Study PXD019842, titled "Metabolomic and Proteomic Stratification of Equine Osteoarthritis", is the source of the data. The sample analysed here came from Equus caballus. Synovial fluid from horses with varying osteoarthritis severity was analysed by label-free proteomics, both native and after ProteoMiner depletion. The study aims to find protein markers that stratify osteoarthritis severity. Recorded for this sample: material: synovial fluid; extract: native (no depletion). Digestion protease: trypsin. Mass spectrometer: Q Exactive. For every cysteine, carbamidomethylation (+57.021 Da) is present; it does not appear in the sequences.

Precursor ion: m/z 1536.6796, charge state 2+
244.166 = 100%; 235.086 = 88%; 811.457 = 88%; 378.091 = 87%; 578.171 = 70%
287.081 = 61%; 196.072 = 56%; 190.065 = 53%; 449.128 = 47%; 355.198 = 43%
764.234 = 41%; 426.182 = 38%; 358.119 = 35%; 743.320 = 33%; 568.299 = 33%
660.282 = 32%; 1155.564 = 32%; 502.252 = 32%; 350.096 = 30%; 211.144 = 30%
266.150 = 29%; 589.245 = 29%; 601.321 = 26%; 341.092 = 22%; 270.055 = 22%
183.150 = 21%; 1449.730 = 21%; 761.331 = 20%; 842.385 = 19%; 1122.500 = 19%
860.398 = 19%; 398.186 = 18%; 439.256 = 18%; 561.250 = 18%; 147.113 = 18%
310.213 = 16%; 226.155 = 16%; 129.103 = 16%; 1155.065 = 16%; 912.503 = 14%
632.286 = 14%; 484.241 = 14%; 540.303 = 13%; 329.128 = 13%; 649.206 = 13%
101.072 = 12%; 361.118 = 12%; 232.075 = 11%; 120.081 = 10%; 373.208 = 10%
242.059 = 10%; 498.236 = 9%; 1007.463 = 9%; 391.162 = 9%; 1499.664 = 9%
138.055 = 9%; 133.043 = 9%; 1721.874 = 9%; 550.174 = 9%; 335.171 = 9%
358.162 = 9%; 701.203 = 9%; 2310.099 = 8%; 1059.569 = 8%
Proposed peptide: no peptide assigned
Neutral mass: 3071.345 Da